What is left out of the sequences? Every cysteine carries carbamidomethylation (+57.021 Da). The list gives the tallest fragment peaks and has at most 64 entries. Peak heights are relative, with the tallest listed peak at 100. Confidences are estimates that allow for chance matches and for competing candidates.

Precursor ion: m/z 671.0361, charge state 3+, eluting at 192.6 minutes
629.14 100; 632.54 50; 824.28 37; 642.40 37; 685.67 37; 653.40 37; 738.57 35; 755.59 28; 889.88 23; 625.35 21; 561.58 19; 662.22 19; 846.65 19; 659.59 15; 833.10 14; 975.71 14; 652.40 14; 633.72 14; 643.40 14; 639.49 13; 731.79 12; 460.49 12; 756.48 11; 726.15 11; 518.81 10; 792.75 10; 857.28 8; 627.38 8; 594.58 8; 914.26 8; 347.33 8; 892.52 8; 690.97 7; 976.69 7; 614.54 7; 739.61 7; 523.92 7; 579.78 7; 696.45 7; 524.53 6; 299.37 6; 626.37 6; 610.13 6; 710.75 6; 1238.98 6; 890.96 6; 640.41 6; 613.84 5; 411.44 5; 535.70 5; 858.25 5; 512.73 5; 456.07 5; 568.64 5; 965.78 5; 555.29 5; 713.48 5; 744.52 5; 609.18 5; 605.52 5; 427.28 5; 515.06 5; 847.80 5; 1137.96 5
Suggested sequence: ANLEDVLPLAEDVATILSK
Match confidence: 99%
Close rivals: n/a
Elemental formula: C89H151N21O31
Monoisotopic mass: 2010.0885 Da
Backbone bonds with an ion: 13 of 18
From protein: Vitamin D-binding protein (GC, A0A8D0T3D6)
Neutral mass: 2010.086 Da
Termini: one end was not made by the enzyme
Identified fragments:
b(3)+	299.37
y(3)+	347.33
y(4)+	460.49
b(10)++	518.81
y(10)++	523.92
y(5)+	561.58
b(6)-NH3+	625.35
b(6)-NH3+ iso1	626.37
y(12)++	629.14
y(6)+	632.54
y(6)+ iso1	633.72
b(6)+	642.40
b(6)+ iso1	643.40
y(13)++	685.67
b(14)++ or y(14)-H2O++	726.15
y(7)+	731.79
b(7)-NH3+	738.57
b(7)-NH3+ iso1	739.61
b(7)+	755.59
b(7)+ iso1	756.48
y(15)++	792.75
b(16)-H2O++	824.28
b(16)++	833.10
y(8)+	846.65
y(8)+ iso1	847.80
y(16)++	857.28
b(17)++	889.88
b(9)+	965.78
y(9)+	975.71
y(9)+ iso1	976.69

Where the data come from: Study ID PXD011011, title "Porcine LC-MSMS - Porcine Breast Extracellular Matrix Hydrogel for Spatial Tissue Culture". The sample was sourced from Sus scrofa domesticus. Digested with trypsin. The experiment used LTQ Orbitrap Elite as its mass spectrometer. Fragment tolerance: 0.5 m/z.